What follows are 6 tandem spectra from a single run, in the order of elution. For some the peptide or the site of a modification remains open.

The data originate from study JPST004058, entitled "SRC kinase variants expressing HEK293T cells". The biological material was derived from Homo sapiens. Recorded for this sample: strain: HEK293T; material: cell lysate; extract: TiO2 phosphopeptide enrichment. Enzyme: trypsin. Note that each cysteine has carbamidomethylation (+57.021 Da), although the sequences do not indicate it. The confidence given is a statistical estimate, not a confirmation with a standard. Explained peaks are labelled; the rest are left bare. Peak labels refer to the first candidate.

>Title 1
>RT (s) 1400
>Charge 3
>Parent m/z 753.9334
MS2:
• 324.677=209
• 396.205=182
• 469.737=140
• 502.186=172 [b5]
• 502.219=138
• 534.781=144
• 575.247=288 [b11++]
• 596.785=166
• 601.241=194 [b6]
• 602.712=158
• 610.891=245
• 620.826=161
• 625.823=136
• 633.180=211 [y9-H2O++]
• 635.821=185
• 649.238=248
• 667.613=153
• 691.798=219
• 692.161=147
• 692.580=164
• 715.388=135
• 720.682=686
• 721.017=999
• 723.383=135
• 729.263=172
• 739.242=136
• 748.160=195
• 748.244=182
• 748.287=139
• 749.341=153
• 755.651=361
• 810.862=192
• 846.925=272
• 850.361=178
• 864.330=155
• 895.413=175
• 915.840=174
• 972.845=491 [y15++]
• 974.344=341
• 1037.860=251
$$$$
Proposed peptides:
#1 DAEDAVYGRDGY(ph)DY(ph)DGYR (speculative)
#2 DAEDAVYGRDGYDY(ph)DGY(ph)R (speculative)
#3 DAEDAVYGRDGY(ph)DYDGY(ph)R (speculative)
Precursor neutral mass: 2258.778 Da

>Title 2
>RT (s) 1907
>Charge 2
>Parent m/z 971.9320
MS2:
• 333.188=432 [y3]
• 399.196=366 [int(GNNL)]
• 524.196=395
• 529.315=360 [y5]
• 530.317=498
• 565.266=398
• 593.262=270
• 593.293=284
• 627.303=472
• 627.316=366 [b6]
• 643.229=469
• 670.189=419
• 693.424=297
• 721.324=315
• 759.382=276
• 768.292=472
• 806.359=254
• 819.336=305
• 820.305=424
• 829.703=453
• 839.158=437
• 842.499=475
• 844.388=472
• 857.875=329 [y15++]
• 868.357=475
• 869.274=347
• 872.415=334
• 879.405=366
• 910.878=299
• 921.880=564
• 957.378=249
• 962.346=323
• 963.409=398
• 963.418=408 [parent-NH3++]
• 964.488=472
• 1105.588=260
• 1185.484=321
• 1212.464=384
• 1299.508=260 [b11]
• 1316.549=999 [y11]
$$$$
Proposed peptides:
#1 VEGNNLSQY(ph)VDDPVTGR (fair)
#2 VEGNNLS(ph)QYVDDPVTGR (speculative)
Protein match: Tumor protein p73 (TP73, O15350)
Location: 217-233
Precursor neutral mass: 1941.849 Da

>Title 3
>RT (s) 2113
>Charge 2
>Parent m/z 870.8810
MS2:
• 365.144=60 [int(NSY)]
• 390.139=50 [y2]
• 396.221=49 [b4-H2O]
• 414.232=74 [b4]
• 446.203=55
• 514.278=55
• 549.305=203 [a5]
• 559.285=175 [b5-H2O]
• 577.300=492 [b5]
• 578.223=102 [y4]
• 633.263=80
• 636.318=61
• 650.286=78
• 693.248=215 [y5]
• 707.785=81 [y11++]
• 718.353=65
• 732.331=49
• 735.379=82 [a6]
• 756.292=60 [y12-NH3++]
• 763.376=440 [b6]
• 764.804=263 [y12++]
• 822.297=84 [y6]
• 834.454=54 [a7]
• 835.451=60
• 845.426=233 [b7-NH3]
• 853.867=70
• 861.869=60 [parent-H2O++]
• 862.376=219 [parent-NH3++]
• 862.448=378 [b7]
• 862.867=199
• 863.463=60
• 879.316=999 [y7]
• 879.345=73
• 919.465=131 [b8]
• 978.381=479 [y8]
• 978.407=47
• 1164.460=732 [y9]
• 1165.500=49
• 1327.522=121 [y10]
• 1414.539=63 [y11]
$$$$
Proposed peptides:
#1 VLNSYWVGEDSTY(ph)K (firm)
Error: +1.8 ppm
Protein match: Large ribosomal subunit protein eL15 (RPL15, P61313)
Location: 115-128
Precursor neutral mass: 1739.747 Da
Residues whose order the peaks leave open: V1-L2, S11-T12, Y13-K14

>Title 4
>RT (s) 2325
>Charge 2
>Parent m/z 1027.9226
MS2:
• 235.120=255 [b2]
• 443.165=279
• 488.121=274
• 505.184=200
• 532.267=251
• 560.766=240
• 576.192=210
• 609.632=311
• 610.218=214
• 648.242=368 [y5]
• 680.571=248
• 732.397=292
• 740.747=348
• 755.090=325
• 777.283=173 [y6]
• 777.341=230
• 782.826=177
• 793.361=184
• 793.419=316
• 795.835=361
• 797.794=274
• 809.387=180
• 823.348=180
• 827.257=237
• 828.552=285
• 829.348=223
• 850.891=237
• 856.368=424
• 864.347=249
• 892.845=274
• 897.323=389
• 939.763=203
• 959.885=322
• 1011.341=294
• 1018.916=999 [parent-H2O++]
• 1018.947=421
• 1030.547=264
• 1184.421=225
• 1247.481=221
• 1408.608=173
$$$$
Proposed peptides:
#1 HPVSLEQY(ph)LMEGSY(ph)NK (tentative)
#2 HPVS(ph)LEQYLMEGSY(ph)NK (speculative)
Precursor neutral mass: 2053.831 Da

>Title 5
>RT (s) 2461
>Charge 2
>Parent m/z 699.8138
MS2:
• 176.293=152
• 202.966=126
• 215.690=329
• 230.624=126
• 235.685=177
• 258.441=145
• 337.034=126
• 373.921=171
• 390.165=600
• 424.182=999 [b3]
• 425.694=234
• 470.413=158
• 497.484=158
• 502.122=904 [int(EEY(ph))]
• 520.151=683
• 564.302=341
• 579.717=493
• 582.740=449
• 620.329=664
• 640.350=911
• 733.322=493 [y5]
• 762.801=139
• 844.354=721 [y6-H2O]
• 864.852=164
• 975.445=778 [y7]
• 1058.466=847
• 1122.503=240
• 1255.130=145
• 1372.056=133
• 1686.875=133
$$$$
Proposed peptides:
#1 YLM(ox)IEEY(ph)LTK (tentative)
Precursor neutral mass: 1397.613 Da

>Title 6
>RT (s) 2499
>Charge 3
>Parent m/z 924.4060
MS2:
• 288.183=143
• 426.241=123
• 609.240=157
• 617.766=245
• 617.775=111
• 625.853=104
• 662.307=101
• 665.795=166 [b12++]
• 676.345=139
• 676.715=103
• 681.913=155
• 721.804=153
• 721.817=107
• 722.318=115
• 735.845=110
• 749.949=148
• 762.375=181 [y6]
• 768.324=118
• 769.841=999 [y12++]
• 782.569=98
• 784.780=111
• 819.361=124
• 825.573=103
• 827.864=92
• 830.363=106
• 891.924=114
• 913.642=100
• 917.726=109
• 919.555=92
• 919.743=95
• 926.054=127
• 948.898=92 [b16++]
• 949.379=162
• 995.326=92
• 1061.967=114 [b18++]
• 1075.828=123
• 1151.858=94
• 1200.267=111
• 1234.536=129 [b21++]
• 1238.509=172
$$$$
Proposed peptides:
#1 LALPGHAESY(ph)NPPPEY(ph)LLSEEER (good)
#2 LALPGHAES(ph)YNPPPEY(ph)LLSEEER (speculative)
Error: +1.2 ppm
Protein match: Ribosome biogenesis protein BOP1 (BOP1, Q14137)
Location: 305-327
Precursor neutral mass: 2770.196 Da
Residues whose order the peaks leave open: L1-N11, P13-Y16, S19-E21, E22-R23